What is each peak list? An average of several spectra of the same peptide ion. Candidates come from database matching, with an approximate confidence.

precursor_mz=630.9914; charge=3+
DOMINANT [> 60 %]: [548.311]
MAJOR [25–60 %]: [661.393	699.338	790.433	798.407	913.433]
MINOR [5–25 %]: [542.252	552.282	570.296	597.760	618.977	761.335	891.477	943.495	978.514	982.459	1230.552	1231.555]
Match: HLAFTEVDSTEIPLYR [99%]
Theoretical neutral mass: 1889.9523 Da; Backbone bonds with an ion: 8 of 15
Fragment annotation: b10-18^2+ (542.252), y4 (548.311), b5-18 (552.282), b5 (570.296), y5 (661.393), b6 (699.338), y6 (790.433), b7 (798.407), y7 (891.477), b8 (913.433), y8 (978.514), b9-18 (982.459), b11 (1230.552), b11 iso1 (1231.555)

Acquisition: Taxon: Zea mays. The fragmentation method was CID.